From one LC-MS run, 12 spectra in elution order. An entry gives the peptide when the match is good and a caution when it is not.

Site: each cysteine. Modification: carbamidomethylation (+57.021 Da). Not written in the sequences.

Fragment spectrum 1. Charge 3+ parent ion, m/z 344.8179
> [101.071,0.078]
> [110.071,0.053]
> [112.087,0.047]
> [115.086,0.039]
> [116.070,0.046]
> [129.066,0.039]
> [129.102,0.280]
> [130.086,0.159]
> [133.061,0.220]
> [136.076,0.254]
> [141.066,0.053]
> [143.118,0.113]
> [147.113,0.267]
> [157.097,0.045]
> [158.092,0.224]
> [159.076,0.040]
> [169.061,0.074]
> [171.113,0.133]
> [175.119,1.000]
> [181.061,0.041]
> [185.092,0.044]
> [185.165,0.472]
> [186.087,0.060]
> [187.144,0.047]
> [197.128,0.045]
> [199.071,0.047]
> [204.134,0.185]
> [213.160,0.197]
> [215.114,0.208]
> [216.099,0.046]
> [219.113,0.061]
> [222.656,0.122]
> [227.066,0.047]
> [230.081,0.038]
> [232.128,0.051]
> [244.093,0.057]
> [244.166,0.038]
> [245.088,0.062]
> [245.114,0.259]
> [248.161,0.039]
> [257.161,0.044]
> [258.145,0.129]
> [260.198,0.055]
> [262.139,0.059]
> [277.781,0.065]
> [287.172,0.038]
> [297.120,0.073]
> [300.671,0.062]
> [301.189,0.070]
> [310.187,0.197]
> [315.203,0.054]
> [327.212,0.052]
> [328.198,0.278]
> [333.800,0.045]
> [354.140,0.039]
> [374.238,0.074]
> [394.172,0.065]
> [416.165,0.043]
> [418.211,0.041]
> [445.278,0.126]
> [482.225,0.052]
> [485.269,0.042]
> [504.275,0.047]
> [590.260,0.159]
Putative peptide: NPDSHGYDK, 0.90
Assigned peaks: y1 +K 147.11, y2 +D 262.14, y4 +GY 482.23, y1-H2O 129.10, y1-NH3 130.09, y2-NH3 245.11, immonium H 110.07, immonium Y 136.08

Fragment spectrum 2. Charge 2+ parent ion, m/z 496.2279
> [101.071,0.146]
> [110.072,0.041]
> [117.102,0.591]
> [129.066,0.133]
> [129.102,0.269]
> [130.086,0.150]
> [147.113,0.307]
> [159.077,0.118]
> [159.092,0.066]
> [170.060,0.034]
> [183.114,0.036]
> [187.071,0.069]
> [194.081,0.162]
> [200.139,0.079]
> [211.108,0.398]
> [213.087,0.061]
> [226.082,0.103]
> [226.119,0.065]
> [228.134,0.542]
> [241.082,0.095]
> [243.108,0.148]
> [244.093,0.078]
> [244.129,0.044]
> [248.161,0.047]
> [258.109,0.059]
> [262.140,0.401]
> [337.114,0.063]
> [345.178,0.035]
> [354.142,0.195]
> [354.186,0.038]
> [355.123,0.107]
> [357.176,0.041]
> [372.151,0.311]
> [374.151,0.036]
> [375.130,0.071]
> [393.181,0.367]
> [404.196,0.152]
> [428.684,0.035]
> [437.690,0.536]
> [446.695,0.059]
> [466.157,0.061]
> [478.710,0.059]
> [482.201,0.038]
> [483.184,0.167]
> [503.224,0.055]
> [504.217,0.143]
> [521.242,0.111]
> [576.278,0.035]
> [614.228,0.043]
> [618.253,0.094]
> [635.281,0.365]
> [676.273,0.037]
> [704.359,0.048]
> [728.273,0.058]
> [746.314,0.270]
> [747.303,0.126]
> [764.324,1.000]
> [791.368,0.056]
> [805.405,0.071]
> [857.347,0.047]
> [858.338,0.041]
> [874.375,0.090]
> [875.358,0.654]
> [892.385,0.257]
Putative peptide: VQENQMDK, 0.99
Assigned peaks: y1 +K 147.11, y2 +D 262.14, y3 +M 393.18, y4 +Q 521.24, y5 +N 635.28, y6 +E 764.32, y7 +Q 892.39, y7(2+) 446.70, b2 +VQ 228.13, b3 +E 357.18, y1-H2O 129.10, y1-NH3 130.09, y2-H2O 244.13, y4-H2O 503.22, y4-NH3 504.22, y5-NH3 618.25, y6-H2O 746.31, y6-NH3 747.30, y6-NH3(2+) 374.15, y7-H2O 874.38, y7-NH3 875.36, y7-H2O(2+) 437.69, b2-NH3 211.11, a2 200.14, int. EN-H2O 226.08, int. NQ 243.11, int. EN 244.09, int. QE 258.11, int. QEN-H2O 354.14, int. QEN 372.15, immonium Q 101.07

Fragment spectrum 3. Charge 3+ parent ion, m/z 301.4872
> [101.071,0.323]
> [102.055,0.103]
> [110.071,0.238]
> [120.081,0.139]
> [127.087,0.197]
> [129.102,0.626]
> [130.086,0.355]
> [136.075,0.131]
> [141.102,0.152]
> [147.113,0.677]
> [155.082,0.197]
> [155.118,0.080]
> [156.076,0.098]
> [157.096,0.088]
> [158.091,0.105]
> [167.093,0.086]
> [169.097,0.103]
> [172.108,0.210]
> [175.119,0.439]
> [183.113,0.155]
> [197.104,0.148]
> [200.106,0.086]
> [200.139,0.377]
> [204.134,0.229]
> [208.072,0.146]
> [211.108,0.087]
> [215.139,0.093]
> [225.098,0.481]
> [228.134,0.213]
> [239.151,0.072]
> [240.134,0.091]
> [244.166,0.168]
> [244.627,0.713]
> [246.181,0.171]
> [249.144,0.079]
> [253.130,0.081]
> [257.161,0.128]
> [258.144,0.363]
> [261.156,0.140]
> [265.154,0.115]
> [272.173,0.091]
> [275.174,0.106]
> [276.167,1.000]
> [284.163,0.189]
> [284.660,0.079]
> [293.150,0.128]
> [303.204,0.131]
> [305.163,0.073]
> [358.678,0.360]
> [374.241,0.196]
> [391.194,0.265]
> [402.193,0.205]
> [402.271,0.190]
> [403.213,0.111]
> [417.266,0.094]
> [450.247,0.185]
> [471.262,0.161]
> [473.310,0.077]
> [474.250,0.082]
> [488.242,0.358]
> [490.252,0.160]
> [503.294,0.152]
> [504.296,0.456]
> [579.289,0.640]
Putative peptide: VSHEQFR, 0.99
Assigned peaks: y1 +R 175.12, y3 +QF 450.25, y4 +E 579.29, y5(2+) +H 358.68, y6(2+) +S 402.19, y1-NH3 158.09, y2-NH3 305.16, b2-H2O 169.10, immonium Q 101.07, immonium E 102.06, immonium H 110.07, immonium F 120.08

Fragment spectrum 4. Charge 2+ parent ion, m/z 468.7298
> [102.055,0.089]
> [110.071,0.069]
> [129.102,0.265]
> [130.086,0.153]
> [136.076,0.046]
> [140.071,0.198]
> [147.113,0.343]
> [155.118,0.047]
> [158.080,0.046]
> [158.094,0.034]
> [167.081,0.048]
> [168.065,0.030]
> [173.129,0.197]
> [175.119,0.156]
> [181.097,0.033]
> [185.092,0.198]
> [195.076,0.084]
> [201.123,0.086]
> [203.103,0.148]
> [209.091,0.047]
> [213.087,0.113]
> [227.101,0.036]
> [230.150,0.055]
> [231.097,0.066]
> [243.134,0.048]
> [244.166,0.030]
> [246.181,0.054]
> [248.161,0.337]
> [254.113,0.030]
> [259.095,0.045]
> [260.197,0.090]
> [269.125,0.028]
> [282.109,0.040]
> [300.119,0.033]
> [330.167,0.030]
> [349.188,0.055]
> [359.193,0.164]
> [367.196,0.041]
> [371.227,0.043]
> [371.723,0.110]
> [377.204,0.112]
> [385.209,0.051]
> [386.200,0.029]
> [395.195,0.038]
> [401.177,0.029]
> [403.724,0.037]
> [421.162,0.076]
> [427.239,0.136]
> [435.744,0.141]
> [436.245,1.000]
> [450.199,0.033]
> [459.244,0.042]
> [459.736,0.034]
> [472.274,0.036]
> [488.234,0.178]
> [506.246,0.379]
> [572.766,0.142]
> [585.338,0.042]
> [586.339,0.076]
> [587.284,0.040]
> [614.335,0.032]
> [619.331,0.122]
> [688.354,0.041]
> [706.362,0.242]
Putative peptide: ETSLEETK, 0.99
Assigned peaks: y1 +K 147.11, y2 +T 248.16, y3 +E 377.20, y4 +E 506.25, y5 +L 619.33, y6 +S 706.36, b2 +ET 231.10, y1-H2O 129.10, y1-NH3 130.09, y2-H2O 230.15, y3-H2O 359.19, y4-H2O 488.23, y6-H2O 688.35, b2-H2O 213.09, b3-H2O 300.12, a1 102.06, a2 203.10, int. SLE 330.17

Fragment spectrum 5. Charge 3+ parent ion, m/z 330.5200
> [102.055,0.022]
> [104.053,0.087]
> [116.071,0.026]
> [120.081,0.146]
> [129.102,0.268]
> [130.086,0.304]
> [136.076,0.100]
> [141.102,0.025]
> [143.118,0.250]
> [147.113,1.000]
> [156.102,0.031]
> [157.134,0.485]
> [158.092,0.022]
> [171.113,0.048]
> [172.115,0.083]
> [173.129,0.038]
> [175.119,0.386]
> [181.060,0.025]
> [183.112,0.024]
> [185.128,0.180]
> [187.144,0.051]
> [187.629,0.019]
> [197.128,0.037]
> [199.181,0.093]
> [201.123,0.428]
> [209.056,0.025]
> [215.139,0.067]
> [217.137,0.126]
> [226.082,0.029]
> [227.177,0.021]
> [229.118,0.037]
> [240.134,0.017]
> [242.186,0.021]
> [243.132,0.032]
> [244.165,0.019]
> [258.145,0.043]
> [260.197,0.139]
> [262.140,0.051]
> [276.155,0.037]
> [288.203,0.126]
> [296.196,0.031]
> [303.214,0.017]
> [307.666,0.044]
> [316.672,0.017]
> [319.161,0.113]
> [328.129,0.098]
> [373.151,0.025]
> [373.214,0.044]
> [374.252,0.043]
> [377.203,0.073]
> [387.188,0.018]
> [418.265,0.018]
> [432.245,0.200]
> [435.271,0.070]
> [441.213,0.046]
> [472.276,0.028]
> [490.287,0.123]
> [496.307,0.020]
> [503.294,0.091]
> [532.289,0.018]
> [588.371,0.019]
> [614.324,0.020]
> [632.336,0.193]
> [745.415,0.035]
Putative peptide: MIIEEAKR, 0.50; alternatively MLLEEAKR, 0.50
Mass alone cannot separate the I and L versions.
Assigned peaks, taking the likeliest candidate: y1 +R 175.12, y2 +K 303.21, y3 +A 374.25, y3(2+) 187.63, y4 +E 503.29, y5 +E 632.34, y5(2+) 316.67, y6 +I 745.42, y6(2+) 373.21, y1-NH3 158.09, y5-H2O 614.32, y5-H2O(2+) 307.67, a2 217.14, immonium E 102.06, immonium M 104.05

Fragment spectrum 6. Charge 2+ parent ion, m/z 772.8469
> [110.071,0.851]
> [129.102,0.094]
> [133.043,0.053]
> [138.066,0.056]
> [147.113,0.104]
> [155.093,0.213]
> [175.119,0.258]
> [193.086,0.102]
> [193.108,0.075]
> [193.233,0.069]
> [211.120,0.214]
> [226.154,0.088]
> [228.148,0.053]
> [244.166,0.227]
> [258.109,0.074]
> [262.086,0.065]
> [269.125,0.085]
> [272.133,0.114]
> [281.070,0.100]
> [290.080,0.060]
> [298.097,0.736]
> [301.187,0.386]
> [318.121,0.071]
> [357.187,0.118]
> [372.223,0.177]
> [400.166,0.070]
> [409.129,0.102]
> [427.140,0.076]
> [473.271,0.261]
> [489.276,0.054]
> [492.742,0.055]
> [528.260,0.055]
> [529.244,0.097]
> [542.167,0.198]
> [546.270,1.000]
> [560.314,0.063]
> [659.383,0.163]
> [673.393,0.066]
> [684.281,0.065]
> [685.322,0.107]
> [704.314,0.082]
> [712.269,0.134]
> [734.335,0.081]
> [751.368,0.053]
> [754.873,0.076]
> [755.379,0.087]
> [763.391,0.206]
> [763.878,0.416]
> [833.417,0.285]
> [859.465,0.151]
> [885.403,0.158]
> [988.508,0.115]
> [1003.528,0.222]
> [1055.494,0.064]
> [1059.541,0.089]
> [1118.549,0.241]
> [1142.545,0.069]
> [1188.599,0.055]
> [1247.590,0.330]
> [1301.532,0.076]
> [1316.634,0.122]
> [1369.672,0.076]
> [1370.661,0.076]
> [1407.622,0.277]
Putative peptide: HCEDGICTVTAGPK, 0.99
Assigned peaks: y1 +K 147.11, y2 +P 244.17, y3 +G 301.19, y4 +A 372.22, y5 +T 473.27, y7 +TV 673.39, y8 +C 833.42, y10 +GI 1003.53, y11 +D 1118.55, y12 +E 1247.59, y13 +C 1407.62, y13(2+) 704.31, b2 +HC 298.10, b3 +E 427.14, b4 +D 542.17, b6 +GI 712.27, b12 1301.53, y1-H2O 129.10, y2-H2O 226.15, b3-H2O 409.13, a6 684.28, int. CT 262.09, int. CE 290.08, immonium H 110.07, immonium C(cam) 133.04

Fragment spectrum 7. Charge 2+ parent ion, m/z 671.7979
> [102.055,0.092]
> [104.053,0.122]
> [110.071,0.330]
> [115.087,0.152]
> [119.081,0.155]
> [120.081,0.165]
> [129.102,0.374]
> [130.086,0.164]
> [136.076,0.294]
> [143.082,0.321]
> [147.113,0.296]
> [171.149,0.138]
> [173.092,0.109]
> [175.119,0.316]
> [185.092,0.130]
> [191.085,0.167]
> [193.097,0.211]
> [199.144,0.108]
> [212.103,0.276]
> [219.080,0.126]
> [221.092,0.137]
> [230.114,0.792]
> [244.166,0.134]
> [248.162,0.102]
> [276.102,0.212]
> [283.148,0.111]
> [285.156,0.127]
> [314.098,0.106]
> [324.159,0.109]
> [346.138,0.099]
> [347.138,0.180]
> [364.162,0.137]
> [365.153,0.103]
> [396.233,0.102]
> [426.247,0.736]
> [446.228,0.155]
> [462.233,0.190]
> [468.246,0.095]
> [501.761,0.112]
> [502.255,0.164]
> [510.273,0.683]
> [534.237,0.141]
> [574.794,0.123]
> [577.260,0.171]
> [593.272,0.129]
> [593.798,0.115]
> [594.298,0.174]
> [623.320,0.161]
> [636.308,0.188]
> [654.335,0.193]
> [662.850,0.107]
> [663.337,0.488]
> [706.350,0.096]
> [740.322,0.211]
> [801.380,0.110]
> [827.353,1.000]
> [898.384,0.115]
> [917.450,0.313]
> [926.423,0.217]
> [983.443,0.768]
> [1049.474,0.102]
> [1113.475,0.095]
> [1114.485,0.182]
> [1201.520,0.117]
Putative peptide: TQTFSGDFM[+15.9949]HR, 0.60; alternatively none of these, 0.40
Assigned peaks: y1 +R 175.12, y9 1113.48, b2 +TQ 230.11, y9-CH4SO 1049.47, b2-H2O 212.10, immonium M 104.05, immonium H 110.07, immonium F 120.08

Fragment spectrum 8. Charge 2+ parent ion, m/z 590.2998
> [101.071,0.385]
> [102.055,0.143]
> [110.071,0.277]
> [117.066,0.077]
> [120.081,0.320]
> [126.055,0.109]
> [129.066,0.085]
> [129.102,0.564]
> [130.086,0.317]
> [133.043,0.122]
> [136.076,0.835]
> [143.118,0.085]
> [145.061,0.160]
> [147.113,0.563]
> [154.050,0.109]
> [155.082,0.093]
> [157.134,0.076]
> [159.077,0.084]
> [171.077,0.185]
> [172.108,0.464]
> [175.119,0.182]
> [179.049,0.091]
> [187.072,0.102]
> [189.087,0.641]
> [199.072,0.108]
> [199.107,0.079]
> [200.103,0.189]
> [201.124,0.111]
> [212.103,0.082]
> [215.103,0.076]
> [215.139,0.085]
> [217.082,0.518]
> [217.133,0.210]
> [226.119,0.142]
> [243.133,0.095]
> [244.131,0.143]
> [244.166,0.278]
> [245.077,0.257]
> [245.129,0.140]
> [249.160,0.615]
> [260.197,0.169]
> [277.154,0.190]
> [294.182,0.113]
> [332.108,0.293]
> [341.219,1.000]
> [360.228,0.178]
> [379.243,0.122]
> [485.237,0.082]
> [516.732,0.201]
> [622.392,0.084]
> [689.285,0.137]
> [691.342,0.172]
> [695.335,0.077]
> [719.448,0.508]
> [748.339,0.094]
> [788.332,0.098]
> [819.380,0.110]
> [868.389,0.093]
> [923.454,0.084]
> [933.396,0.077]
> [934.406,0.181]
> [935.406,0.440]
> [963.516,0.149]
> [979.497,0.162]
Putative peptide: SEDEPPALPPK, 0.99
Assigned peaks: y1 +K 147.11, y2 +P 244.17, y3 +P 341.22, y6 +PAL 622.39, y7 +P 719.45, y7(2+) 360.23, y9 +DE 963.52, b2 +SE 217.08, b3 +D 332.11, y1-H2O 129.10, y1-NH3 130.09, b2-H2O 199.07, a2 189.09, immonium E 102.06

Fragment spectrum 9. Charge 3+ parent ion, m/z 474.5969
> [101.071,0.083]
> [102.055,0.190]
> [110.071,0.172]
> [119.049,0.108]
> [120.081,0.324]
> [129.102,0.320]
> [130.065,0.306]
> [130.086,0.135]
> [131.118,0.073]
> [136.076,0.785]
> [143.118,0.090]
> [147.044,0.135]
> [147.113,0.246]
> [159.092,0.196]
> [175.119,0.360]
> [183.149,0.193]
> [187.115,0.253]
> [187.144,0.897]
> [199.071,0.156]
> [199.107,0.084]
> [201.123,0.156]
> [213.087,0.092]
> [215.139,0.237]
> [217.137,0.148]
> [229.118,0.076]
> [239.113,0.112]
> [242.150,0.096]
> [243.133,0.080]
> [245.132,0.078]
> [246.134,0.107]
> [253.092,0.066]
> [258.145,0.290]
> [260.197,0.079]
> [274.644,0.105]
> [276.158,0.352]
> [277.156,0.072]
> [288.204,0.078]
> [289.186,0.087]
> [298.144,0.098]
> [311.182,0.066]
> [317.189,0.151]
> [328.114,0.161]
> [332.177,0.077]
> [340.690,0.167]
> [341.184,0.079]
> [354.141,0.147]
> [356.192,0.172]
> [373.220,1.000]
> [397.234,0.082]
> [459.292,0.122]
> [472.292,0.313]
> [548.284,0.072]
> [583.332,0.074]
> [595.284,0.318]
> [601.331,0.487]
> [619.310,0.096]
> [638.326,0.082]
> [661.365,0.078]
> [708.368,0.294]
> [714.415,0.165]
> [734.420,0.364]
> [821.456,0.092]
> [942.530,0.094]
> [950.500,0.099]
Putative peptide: LQTHDIIEVPTR, 0.99
Assigned peaks: y1 +R 175.12, y3 +PT 373.22, y3(2+) 187.12, y4 +V 472.29, y5 +E 601.33, y6 +I 714.42, y8 +DI 942.53, b2 +LQ 242.15, b5 +THD 595.28, b5(2+) 298.14, b6 +I 708.37, b7 +I 821.46, b8 +E 950.50, y3-NH3 356.19, int. THD 354.14, immonium Q 101.07, immonium E 102.06, immonium H 110.07

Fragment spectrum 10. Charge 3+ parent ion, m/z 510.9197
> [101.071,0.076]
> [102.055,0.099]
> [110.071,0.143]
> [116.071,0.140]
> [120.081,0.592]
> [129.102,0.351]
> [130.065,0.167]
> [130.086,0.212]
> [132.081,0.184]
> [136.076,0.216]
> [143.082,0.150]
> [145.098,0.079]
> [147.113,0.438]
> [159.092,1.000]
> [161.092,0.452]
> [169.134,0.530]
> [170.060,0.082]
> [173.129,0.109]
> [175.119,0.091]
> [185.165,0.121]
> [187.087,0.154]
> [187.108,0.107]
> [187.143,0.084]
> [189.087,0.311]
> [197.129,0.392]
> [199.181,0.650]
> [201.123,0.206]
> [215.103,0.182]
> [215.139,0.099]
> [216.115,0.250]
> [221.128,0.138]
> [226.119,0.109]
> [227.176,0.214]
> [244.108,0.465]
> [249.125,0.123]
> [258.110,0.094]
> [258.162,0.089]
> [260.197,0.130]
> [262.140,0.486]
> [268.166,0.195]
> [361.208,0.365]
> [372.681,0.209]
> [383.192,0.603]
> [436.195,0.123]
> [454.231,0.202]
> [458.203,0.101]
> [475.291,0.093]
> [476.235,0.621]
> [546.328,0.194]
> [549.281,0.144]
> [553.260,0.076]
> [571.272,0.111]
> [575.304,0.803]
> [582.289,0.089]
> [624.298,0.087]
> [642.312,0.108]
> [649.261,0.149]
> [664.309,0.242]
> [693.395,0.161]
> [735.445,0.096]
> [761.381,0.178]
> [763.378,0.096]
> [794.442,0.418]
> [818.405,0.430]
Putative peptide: TSPVADAAGWVDVDK, 0.99
Assigned peaks: y1 +K 147.11, y2 +D 262.14, y3 +V 361.21, y4 +D 476.24, y5 +V 575.30, y6 +W 761.38, y7 +G 818.41, b2 +TS 189.09, b6 571.27, b7 +A 642.31, y1-H2O 129.10, y1-NH3 130.09, y6-NH3(2+) 372.68, b6-H2O 553.26, b7-H2O 624.30, a2 161.09, int. ADA 258.11, int. PVA 268.17, int. PVAD 383.19, int. PVADA 454.23, int. GWVD 458.20, immonium W 159.09

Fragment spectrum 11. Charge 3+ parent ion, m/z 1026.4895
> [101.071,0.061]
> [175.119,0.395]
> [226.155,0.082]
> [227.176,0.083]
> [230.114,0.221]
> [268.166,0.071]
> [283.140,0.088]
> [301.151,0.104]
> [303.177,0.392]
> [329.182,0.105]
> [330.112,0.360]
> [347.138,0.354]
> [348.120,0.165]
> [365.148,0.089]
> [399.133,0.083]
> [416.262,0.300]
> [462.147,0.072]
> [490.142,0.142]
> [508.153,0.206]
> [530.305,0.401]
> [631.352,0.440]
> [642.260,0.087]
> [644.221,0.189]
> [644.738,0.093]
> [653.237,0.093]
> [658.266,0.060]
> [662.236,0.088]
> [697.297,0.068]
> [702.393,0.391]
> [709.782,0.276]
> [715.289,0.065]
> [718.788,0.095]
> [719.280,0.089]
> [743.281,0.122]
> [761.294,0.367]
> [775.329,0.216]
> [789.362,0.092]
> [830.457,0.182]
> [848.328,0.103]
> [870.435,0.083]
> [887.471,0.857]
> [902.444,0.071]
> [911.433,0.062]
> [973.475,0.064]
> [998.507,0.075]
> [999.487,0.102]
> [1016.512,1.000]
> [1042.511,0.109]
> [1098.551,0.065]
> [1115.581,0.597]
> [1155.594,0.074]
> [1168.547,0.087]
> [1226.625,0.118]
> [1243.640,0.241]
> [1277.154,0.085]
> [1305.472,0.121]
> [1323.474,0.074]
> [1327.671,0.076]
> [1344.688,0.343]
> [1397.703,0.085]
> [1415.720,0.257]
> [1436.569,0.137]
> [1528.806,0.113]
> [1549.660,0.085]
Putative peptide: EAM[+15.9949]CPGVSGEDSSLLLATQVEGQATNLQR, 0.99
Assigned peaks: y1 +R 175.12, y2 +Q 303.18, y3 +L 416.26, y4 +N 530.31, y5 +T 631.35, y6 +A 702.39, y8 +GQ 887.47, y9 +E 1016.51, y10 +V 1115.58, y11 +Q 1243.64, y12 +T 1344.69, y13 +A 1415.72, y14 +L 1528.81, b3 +EAM[+15.9949] 348.12, b4 +C 508.15, b7 +PGV 761.29, b8 +S 848.33, b13 1323.47, b14 +L 1436.57, b15 +L 1549.66, y8-NH3 870.44, y9-H2O 998.51, y9-NH3 999.49, y10-NH3 1098.55, y12-NH3 1327.67, y13-H2O 1397.70, y25-NH3(2+) 1277.15, b3-H2O 330.11, b4-H2O 490.14, b6-H2O 644.22, b7-CH4SO 697.30, b7-H2O 743.28, b13-H2O 1305.47, int. LL 227.18, int. TQ 230.11, int. ATQ-H2O 283.14, int. ATQ 301.15, int. TQV 329.18, int. M[+15.9949]CPG 462.15, immonium Q 101.07

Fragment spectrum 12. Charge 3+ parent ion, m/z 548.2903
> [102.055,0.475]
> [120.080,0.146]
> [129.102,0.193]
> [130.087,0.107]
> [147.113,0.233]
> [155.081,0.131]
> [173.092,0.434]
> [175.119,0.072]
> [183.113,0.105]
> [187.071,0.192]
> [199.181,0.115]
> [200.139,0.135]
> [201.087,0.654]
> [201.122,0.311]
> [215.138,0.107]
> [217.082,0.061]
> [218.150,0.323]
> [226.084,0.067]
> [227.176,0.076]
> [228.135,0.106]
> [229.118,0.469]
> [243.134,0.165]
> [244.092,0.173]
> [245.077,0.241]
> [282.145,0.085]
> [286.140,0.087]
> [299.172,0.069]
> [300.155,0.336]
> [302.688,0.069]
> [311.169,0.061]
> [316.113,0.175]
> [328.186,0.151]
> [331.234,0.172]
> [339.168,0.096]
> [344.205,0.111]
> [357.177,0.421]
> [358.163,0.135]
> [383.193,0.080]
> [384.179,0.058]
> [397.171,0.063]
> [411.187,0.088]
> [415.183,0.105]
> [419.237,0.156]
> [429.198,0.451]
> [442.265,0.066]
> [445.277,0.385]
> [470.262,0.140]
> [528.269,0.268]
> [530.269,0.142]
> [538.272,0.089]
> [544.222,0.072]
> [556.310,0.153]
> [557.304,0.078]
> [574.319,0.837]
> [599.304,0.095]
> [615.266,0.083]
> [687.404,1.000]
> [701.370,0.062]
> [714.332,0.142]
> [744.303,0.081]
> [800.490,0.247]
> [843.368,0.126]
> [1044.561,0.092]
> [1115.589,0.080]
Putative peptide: AEVEVADELLENLAK, 0.99
Assigned peaks: y1 +K 147.11, y2 +A 218.15, y3 +L 331.23, y4 +N 445.28, y5 +E 574.32, y6 +L 687.40, y6(2+) 344.21, y7 +L 800.49, y9 +DE 1044.56, y10 +A 1115.59, b2 +AE 201.09, b3 +V 300.16, b4 +E 429.20, b5 +V 528.27, b6 +A 599.30, b7 +D 714.33, b8 +E 843.37, y1-H2O 129.10, y1-NH3 130.09, y2-H2O 200.14, y2-NH3 201.12, y5-H2O 556.31, b3-H2O 282.15, b4-H2O 411.19, a2 173.09, int. AD 187.07, int. LL-CO 199.18, int. EL-CO 215.14, int. DE-CO 217.08, int. EN-H2O 226.08, int. LL 227.18, int. NL 228.14, int. EV 229.12, int. EL 243.13, int. EN 244.09, int. DE 245.08, int. VAD 286.14, int. NLA 299.17, int. ADE 316.11, int. VEV 328.19, int. LEN-H2O 339.17, int. LEN 357.18, int. EVE 358.16, int. EVAD 415.18, int. LLEN 470.26, immonium E 102.06

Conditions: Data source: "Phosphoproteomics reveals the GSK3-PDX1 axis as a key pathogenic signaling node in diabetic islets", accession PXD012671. The study's record names Homo sapiens and Mus musculus. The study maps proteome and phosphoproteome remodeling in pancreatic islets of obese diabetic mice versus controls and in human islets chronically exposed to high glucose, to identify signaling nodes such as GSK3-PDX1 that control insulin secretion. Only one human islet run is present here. SDC lysis, single-step reduction/alkylation, tryptic digestion (iST); phosphopeptides enriched with TiO2 (EasyPhos); single-run LC-MS/MS without prefractionation on Q Exactive. The sample: material: pancreatic islets. Proteins were cut into peptides with trypsin. Acquisition: HCD on Q Exactive.